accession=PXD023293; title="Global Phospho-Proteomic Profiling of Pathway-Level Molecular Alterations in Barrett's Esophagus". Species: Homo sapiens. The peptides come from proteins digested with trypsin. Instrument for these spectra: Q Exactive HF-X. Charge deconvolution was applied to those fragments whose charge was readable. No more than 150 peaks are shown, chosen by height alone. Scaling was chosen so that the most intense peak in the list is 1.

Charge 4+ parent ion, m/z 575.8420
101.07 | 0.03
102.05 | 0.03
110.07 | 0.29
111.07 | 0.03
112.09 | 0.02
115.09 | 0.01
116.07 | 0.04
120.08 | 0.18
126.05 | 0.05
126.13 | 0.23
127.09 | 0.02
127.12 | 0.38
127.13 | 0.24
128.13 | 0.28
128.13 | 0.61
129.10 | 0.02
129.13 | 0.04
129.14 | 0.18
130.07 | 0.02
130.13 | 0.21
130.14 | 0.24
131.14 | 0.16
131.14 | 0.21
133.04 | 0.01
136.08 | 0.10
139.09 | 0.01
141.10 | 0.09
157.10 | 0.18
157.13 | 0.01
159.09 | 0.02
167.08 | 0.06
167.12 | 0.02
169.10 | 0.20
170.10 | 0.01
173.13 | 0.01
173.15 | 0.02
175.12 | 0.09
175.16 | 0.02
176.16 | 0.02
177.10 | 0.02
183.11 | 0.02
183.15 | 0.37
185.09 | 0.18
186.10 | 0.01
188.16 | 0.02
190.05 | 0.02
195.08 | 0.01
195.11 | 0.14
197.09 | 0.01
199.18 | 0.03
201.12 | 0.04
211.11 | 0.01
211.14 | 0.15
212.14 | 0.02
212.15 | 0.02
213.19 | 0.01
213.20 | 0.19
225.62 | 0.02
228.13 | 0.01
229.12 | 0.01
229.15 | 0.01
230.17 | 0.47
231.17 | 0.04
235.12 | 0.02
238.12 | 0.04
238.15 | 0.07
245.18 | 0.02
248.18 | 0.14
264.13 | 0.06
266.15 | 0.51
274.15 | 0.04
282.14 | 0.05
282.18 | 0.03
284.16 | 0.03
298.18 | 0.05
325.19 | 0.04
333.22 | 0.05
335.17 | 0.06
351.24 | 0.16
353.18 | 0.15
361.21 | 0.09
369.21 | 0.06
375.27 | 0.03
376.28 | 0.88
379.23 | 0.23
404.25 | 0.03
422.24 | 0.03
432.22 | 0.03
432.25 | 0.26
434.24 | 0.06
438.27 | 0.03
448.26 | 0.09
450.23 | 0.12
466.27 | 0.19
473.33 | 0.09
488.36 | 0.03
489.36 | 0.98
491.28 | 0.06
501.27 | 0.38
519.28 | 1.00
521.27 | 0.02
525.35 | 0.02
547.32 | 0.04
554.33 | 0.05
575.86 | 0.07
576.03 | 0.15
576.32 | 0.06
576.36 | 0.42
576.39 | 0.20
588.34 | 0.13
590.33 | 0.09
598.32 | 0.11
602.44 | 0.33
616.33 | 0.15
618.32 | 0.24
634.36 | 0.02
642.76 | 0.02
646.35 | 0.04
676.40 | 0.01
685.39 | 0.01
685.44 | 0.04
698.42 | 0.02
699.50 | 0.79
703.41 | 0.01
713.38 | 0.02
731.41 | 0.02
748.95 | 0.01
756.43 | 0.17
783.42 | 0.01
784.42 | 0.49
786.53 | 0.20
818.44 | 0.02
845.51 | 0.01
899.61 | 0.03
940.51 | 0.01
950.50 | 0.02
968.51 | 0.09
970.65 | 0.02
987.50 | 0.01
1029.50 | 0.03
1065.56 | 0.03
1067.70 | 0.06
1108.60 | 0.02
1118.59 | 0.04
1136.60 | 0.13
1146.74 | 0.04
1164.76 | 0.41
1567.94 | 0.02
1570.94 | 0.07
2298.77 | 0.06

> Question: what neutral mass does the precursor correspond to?
Mass (neutral) 2299.339 Da, computed as (m/z − 1.00728) × 4.

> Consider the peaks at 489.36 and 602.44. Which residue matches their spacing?
They sit 113.08 apart, and that matches leucine or isoleucine (L/I) (residue mass 113.08).

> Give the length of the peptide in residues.
Peptide length = 19 residues.

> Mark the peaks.
376.28 [y1], 489.36 [y2], 245.18 [y2^2], 602.44 [y3], 699.50 [y4], 786.53 [y5], 899.61 [y6], 970.65 [y7], 1067.70 [y8], 1164.76 [y9], 361.21 [b1], 432.25 [b2], 519.28 [b3], 616.33 [b4], 713.38 [b5], 784.42 [b6], 968.51 [b8], 1065.56 [b9], 1136.60 [b10], 525.35 [y8-18^2], 1146.74 [y9-18], 1570.94 [y14-17], 501.27 [b3-18], 598.32 [b4-18], 950.50 [b8-18], 1118.59 [b10-18], 333.22 [a1], 404.25 [a2], 491.28 [a3], 588.34 [a4], 685.39 [a5], 756.43 [a6], 940.51 [a8], 1108.60 [a10], 141.10 [int(PA-28)], 157.10 [int(SP-28)], 167.08 [int(SP-18)], 167.12 [int(PP-28)], 169.10 [int(PA)], 173.13 [int(IS-28)], 183.11 [int(IS-18)], 183.15 [int(PI-28)], 185.09 [int(SP)], 195.11 [int(PP)], 201.12 [int(IS)], 211.14 [int(PI)], 264.13 [int(SPP-18)], 266.15 [int(PPA)], 282.14 [int(SPP)], 282.18 [int(PAI)], 298.18 [int(ISP)], 353.18 [int(ASPP)], 369.21 [int(PAIS)], 379.23 [int(PPAI)], 434.24 [int(PAPPA)], 450.23 [int(PPAPS)], 466.27 [int(PPAIS)], 521.27 [int(PAPSPA)], 547.32 [int(PAPPAI)], 230.17 [tag ion], 126.13 [reporter ion], 127.12 [reporter ion], 127.13 [reporter ion], 128.13 [reporter ion], 128.13 [reporter ion], 129.13 [reporter ion], 129.14 [reporter ion], 130.13 [reporter ion], 130.14 [reporter ion], 131.14 [reporter ion], 131.14 [reporter ion], 170.10 [int(PA) M+1], 186.10 [int(SP) M+1], 212.15 [int(PI) M+1], 231.17 [tag ion M+1]

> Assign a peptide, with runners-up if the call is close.
- [TMT6plex]-MASPPAPSPAPPAISPIIK[TMT6plex] - 0.99

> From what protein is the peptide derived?
Cdc42 effector protein 1 (CDC42EP1, Q00587), residues 99 to 117.

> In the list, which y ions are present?
y1, y2, y3, y4, y5, y6, y7, y8 and y9.